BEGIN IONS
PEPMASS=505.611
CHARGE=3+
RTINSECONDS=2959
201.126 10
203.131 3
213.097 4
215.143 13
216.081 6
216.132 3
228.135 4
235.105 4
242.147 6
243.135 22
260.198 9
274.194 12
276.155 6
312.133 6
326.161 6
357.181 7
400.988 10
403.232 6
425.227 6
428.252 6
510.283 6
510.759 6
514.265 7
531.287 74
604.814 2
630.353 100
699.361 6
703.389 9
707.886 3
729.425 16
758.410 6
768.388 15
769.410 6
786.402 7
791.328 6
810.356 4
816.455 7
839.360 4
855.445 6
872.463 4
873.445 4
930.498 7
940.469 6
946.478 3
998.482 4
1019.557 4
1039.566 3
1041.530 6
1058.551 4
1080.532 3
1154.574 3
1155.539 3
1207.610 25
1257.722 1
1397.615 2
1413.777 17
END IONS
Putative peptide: IETLQNSVVQEVR, probability 99%
Chemical formula: C64H111N19O23
Monoisotopic mass: 1513.8100 Da
Bonds covered: 8 of 12
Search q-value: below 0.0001
Order taken from the database: I1-E2, T3-L4, E11-R13
Peaks accounted for:
a2: 215.143
internal VQ: 228.135
internal LQ: 242.147
b2: 243.135
y3: 403.232
y4-NH3: 514.265
y4: 531.287
y5: 630.353
b6: 699.361
y6: 729.425
b7-H2O: 768.388
b7: 786.402
y7: 816.455
y8: 930.498
y9-NH3: 1041.530
y9: 1058.551

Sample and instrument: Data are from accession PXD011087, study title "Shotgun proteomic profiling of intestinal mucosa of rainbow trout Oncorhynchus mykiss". Sample from Oncorhynchus mykiss. Conditions of this sample: material: posterior intestinal mucosa; treatment: Yersinia ruckeri biotype 2 (A7959-11) bath exposure; time: 3 days post exposure; extract: FASP tryptic digest. The digest was prepared with trypsin. Instrument of acquisition: TripleTOF 5600.